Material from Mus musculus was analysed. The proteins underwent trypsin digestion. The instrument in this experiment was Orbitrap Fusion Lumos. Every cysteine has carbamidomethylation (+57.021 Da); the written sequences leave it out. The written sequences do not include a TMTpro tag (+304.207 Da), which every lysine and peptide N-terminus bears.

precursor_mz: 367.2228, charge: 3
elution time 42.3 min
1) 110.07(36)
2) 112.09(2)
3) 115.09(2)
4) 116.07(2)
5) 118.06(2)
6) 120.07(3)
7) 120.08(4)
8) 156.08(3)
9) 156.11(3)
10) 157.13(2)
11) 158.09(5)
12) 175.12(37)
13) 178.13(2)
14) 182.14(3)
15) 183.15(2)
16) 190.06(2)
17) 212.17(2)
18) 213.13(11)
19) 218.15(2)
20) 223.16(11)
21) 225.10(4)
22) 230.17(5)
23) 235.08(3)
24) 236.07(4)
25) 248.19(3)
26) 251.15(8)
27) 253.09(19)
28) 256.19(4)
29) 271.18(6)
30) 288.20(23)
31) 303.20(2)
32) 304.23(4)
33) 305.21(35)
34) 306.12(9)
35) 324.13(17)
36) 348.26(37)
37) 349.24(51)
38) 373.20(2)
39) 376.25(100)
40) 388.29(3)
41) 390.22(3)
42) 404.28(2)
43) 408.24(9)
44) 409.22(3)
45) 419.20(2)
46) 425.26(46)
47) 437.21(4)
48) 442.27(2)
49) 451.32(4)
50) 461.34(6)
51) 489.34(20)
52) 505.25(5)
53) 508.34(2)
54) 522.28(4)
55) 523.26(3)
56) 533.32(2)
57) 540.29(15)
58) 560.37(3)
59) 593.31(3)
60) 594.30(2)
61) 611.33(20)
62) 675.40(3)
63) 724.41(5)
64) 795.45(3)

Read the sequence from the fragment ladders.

The 3+ precursor ion, m/z 367.2228, has neutral mass 1098.647 Da.

Starting from water plus a proton (19.018), the y series reads from the C-terminus:
y1 175.12: +156.10 = R
y2 288.20: +113.08 = L/I
y3 425.26: +137.06 = H
y4 540.29: +115.03 = D
y5 611.33: +71.04 = A
y6 724.41: +113.08 = L/I
MH+ minus the last y ion: 375.24 = A with the terminal +304.21

b series, N-terminal end first, starting from the mass of a proton (1.007):
b1 376.25: +375.24 = A with the terminal +304.21
b2 489.34: +113.09 = L/I
b3 560.37: +71.03 = A
b4 675.40: +115.03 = D
Remaining mass between the last b ion and MH+ - H2O: 406.24 = an unassigned stretch

The peptide AIADHIR is the match, with a theoretical mass of 1098.647 Da. These steps cannot tell L from I.

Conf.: 99%
Assigned peaks: 175.12 -> y1; 288.20 -> y2; 425.26 -> y3; 213.13 -> y3++; 540.29 -> y4; 611.33 -> y5; 724.41 -> y6; 376.25 -> b1; 489.34 -> b2; 560.37 -> b3; 675.40 -> b4; 158.09 -> y1-NH3; 271.18 -> y2-NH3; 408.24 -> y3-NH3; 522.28 -> y4-H2O; 523.26 -> y4-NH3; 593.31 -> y5-H2O; 594.30 -> y5-NH3; 348.26 -> a1; 461.34 -> a2; 223.16 -> int HI-CO; 225.10 -> int DH-CO; 251.15 -> int HI; 253.09 -> int DH; 324.13 -> int ADH; 437.21 -> int IADH; 110.07 -> imm H; 112.09 -> imm R-NH3; 305.21 -> whole tag